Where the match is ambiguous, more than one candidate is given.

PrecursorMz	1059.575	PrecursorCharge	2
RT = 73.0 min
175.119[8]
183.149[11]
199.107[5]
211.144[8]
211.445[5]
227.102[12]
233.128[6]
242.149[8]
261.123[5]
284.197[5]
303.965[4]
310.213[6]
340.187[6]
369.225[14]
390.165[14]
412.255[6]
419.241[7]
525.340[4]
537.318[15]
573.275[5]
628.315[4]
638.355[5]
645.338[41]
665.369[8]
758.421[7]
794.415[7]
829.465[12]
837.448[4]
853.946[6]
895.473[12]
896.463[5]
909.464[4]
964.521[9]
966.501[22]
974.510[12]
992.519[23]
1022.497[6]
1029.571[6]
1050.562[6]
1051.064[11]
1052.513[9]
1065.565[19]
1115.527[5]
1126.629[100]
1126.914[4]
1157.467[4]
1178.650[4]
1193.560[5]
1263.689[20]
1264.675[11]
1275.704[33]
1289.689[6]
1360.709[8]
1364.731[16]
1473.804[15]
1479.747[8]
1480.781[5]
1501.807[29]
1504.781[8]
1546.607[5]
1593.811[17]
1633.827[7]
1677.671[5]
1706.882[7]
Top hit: VAIQLNDTHPSLAIPELMR
Estimated probability: 98%
Elemental formula: C93H156N26O28S; Matched intensity: 59%; Bonds covered: 14 of 18; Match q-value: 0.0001; Residues the ladder does not order: V1-A2, S11-L12, P15-E16, L17-M18
What each peak is: 1126.629 -> y10, 645.338 -> y5, 992.519 -> b9, 1263.689 -> y11, 1593.811 -> y14, 1364.731 -> y12, 1473.804 -> b14, 974.510 -> y17^2, 227.102 -> int. PE, 829.465 -> y7, 1051.064 -> parent-NH3^2, 183.149 -> int. IP-CO, 964.521 -> a9, 175.119 -> y1, 211.144 -> int. IP, 242.149 -> int. IQ, 1360.709 -> b13, 1479.747 -> y13, 758.421 -> y6, 1706.882 -> y15, 419.241 -> y3, 1050.562 -> parent-H2O^2, 412.255 -> b4, 1289.689 -> b12, 853.946 -> y15^2, 1029.571 -> y9, 340.187 -> int. IPE, 284.197 -> b3, 199.107 -> int. PE-CO, 909.464 -> y16-NH3^2, 525.340 -> b5, 628.315 -> y5-NH3, 837.448 -> b8-H2O

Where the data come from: The sample was taken from Mus musculus. Enzyme used for proteolysis: trypsin. Recorded with HCD fragmentation (instrument: Q Exactive HF).